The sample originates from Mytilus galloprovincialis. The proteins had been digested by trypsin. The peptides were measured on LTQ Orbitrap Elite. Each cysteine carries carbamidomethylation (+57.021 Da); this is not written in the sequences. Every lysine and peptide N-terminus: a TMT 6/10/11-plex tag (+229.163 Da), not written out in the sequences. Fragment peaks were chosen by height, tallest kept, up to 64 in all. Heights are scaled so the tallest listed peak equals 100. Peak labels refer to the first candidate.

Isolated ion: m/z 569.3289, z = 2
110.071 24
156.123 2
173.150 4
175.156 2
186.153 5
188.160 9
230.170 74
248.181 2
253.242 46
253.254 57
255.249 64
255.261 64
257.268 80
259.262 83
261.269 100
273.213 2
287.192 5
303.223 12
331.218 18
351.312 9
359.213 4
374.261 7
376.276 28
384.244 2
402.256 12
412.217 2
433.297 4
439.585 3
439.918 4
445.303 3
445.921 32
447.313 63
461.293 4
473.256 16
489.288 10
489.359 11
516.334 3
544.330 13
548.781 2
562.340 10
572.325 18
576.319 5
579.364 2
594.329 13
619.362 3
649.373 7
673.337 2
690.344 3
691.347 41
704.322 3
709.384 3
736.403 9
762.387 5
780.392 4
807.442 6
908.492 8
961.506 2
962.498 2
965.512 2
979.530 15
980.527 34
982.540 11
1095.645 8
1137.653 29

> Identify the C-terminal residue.
K, that is, lysine.

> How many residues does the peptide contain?
It has 7 residues.

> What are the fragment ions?
230.170	tag ion
303.223	a1
331.218	b1
374.261	a2
376.276	y1
384.244	b2-H2O
402.256	b2
447.313	y2
461.293	a3
489.288	b3
544.330	y3-H2O
562.340	y3
576.319	b4
649.373	y4
673.337	b5-H2O
691.347	b5
736.403	y5
762.387	b6
807.442	y6
1137.653	p

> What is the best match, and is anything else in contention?
TASSN[Deamidated]AK (99%)

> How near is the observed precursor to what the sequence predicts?
Calculation gives m/z 569.3294, hence an error of -0.9 ppm.